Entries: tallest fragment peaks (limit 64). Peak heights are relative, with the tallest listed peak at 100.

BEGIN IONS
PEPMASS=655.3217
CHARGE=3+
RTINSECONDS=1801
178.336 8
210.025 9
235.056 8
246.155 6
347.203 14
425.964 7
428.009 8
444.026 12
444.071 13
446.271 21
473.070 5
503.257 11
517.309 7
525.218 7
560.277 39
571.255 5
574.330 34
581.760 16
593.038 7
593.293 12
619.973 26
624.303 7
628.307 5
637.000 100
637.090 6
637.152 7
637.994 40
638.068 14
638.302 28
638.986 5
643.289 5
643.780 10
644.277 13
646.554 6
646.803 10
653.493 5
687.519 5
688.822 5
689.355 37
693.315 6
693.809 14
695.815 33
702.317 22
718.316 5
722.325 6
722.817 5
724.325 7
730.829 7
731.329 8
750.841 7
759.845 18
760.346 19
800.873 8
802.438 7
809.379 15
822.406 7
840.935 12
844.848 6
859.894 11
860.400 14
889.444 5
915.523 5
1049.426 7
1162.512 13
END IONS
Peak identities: 246.155 y2; 347.203 y3; 446.271 y4; 517.309 y5; 525.218 b9++; 574.330 y6; 581.760 b10++; 638.302 b11++; 689.355 y7; 695.815 b12++; 724.325 b13++; 750.841 b14-H2O++; 759.845 b14++; 760.346 b14++ 13C; 800.873 b15-NH3++; 802.438 y8; 809.379 b15++; 859.894 b16++; 860.400 b16++ 13C; 889.444 y16++; 915.523 y9; 1049.426 b9; 1162.512 b10
First choice: GEYDANHVYIIDGAVTAR 0.99
Mods: none
Chemical formula: C86H130N24O29
Theoretical neutral mass: 1962.9436 Da
Mass error: -0.1 ppm
Matched intensity: 40%
Bonds covered: 9 of 17
Precursor neutral mass: 1962.943 Da

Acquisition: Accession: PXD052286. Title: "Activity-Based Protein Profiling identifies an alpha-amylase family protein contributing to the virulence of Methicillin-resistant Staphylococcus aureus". In terms of species, the sample is from Staphylococcus aureus. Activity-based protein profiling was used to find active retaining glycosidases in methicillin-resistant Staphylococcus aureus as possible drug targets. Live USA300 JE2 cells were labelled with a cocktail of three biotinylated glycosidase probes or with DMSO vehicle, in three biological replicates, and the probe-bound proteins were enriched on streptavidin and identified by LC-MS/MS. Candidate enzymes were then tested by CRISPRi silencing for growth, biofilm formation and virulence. Sample conditions: strain: USA300 JE2; material: cells; medium: tryptic soy agar with 100 mM MgCl2; time: 24 h growth; extract: streptavidin enrichment of probe-labelled proteins. Protein cleavage by trypsin. Fragment spectra were generated by CID and measured on LTQ Orbitrap.